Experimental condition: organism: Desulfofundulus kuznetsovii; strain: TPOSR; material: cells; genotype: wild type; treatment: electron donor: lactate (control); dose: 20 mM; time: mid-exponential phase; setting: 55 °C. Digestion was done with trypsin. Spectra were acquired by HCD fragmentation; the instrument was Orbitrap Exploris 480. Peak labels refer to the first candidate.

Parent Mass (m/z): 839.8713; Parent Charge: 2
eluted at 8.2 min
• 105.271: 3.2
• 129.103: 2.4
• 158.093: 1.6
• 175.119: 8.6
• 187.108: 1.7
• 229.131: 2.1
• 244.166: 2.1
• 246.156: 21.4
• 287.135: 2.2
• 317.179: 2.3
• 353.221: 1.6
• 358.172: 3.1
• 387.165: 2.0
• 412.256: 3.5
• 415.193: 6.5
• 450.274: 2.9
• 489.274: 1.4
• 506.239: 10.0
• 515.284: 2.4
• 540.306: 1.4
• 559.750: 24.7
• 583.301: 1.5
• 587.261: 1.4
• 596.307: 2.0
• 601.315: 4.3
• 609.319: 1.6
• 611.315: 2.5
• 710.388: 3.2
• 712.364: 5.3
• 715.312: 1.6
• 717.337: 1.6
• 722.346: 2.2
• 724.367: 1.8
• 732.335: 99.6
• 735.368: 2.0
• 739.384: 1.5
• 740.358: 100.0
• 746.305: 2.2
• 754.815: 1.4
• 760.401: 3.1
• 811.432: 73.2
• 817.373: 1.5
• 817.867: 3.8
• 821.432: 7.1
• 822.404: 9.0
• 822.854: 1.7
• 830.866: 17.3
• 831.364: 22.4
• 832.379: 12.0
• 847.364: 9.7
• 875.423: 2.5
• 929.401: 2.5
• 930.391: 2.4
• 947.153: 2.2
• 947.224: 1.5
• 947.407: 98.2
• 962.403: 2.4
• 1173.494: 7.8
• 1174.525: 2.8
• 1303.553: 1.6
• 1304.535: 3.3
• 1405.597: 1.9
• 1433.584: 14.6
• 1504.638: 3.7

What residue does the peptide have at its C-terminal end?
Arginine, written R.

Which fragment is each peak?
175.12 = y1 +R, 246.16 = y2 +A, 506.24 = y4 +ME, 732.34 = y6 +PE, 847.36 = y7 +D, 559.75 = y9++ +RD, 754.82 = y13++, 832.38 = b8, 947.41 = b9 +D, 1173.49 = b11 +PE, 587.26 = b11++, 1304.54 = b12 +M, 1433.58 = b13 +E, 1504.64 = b14 +A, 158.09 = y1-NH3, 229.13 = y2-NH3, 358.17 = y3-NH3, 715.31 = y6-NH3, 746.31 = y13-NH3++, 929.40 = b9-H2O, 930.39 = b9-NH3, 244.17 = a3, 1405.60 = a13, 830.87 = p-H2O++, 831.36 = p-NH3++, 387.17 = internal DRD

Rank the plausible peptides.
- IGTSSDRDDPEMEAR	secure, 99%

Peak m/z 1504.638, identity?
The peak at m/z 1504.638 is b14: the first 14 residues (IGTSSDRDDPEMEA), charge 1+.

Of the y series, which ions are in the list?
y1, y2, y4, y6, y7, y9 and y13.